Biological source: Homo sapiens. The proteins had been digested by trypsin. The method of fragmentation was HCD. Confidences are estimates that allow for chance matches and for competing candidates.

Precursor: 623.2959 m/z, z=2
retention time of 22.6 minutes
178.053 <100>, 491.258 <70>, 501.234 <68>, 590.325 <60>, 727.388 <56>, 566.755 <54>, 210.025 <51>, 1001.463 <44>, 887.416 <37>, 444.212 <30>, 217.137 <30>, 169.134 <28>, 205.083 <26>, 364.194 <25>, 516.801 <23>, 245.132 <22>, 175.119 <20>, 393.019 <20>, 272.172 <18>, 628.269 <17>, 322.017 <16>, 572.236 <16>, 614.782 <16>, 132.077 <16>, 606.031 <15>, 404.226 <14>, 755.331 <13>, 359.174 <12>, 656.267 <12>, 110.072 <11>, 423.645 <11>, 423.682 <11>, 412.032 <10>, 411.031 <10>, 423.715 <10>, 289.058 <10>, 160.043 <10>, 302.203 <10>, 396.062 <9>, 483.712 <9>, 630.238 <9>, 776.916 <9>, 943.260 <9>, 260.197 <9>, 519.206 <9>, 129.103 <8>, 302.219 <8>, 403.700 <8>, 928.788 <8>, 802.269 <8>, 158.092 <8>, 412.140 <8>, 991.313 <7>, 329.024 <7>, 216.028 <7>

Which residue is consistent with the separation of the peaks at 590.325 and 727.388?
Here the gap is 137.063, a match for histidine (H) with its residue mass of 137.059.

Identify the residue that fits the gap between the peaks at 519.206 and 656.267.
A gap of 137.061 fits histidine (H), residue mass 137.059.

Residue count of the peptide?
It contains 11 residues.

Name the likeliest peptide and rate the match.
LMNC(cam)HVSAGTR, probability 99%

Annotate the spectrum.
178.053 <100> unassigned, 491.258 <70> y5, 501.234 <68> y9++, 590.325 <60> y6, 727.388 <56> y7, 566.755 <54> y10++, 210.025 <51> unassigned, 1001.463 <44> y9, 887.416 <37> y8, 444.212 <30> y8++, 217.137 <30> a2, 169.134 <28> unassigned, 205.083 <26> unassigned, 364.194 <25> y7++, 516.801 <23> unassigned, 245.132 <22> b2, 175.119 <20> y1, 393.019 <20> unassigned, 272.172 <18> unassigned, 628.269 <17> a5, 322.017 <16> unassigned, 572.236 <16> unassigned, 614.782 <16> prec-NH3++, 132.077 <16> unassigned, 606.031 <15> unassigned, 404.226 <14> y4, 755.331 <13> b6, 359.174 <12> b3, 656.267 <12> b5, 110.072 <11> immonium H, 423.645 <11> unassigned, 423.682 <11> unassigned, 412.032 <10> unassigned, 411.031 <10> unassigned, 423.715 <10> unassigned, 289.058 <10> unassigned, 160.043 <10> unassigned, 302.203 <10> unassigned, 396.062 <9> unassigned, 483.712 <9> unassigned, 630.238 <9> unassigned, 776.916 <9> unassigned, 943.260 <9> unassigned, 260.197 <9> unassigned, 519.206 <9> b4, 129.103 <8> unassigned, 302.219 <8> unassigned, 403.700 <8> unassigned, 928.788 <8> unassigned, 802.269 <8> unassigned, 158.092 <8> y1-NH3, 412.140 <8> int. NC(cam)H, 991.313 <7> unassigned, 329.024 <7> unassigned, 216.028 <7> unassigned